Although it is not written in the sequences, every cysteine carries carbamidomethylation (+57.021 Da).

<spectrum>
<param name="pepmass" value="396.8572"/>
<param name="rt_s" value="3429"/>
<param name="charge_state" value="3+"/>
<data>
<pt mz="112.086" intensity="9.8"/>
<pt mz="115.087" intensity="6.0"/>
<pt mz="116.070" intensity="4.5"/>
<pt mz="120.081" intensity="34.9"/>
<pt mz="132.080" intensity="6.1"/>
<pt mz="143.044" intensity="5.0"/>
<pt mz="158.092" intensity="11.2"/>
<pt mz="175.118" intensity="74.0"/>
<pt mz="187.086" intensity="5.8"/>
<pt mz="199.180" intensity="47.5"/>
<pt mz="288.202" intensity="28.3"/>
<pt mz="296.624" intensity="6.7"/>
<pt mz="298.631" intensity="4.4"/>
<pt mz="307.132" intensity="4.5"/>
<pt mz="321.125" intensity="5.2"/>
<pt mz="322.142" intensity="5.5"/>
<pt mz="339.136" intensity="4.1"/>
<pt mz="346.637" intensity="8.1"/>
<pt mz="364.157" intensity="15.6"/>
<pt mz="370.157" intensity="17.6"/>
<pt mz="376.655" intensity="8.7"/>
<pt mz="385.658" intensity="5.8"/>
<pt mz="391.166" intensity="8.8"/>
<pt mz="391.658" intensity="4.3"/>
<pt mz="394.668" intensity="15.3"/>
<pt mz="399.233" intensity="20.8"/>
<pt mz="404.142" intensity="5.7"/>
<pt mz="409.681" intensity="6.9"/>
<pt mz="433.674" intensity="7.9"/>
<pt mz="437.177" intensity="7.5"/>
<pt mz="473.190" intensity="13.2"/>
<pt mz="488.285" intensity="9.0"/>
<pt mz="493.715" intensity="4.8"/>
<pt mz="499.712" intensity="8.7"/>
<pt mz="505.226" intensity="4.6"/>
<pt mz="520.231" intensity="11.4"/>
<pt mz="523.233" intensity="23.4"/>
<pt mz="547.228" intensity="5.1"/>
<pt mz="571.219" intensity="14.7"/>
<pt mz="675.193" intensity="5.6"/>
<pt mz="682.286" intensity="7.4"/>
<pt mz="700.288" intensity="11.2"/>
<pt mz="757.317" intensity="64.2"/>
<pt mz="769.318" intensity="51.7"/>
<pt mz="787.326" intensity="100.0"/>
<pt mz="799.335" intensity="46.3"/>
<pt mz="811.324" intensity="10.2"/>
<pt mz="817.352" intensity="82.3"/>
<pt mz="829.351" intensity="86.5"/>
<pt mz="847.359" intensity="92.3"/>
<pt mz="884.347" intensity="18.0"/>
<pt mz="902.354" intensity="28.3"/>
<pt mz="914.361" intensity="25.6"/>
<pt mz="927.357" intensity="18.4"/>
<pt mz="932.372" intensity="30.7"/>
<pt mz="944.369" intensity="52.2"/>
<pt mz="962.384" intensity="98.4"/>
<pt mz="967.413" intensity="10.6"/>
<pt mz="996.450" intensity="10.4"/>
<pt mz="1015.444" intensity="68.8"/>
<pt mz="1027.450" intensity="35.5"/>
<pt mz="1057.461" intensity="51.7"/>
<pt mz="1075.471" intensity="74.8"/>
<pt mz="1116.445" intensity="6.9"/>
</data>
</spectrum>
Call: LLDFSSAEIR + a calcium ion in place of two protons (+37.947 Da) (site open)
ID confidence: 90%
Protein: Ornithine carbamoyltransferase (HMPREF9195_01151, A0AA87TEX5)
Annotated peaks: [(112.086, "Imm-R-NH3"), (120.081, "Imm-F"), (158.092, "y1-NH3"), (175.118, "y1"), (199.180, "a2"), (288.202, "y2"), (307.132, "y5^2+"), (437.177, "y3-H2O"), (682.286, "y6-H2O"), (700.288, "y6"), (829.351, "y7-H2O"), (847.359, "y7"), (944.369, "y8-H2O"), (962.384, "y8"), (1057.461, "y9-H2O"), (1075.471, "y9")]

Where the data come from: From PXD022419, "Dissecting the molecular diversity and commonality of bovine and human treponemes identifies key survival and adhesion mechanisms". Conditions of this sample: material: cell pellet. Enzyme: trypsin. For these measurements the instrument was Q Exactive.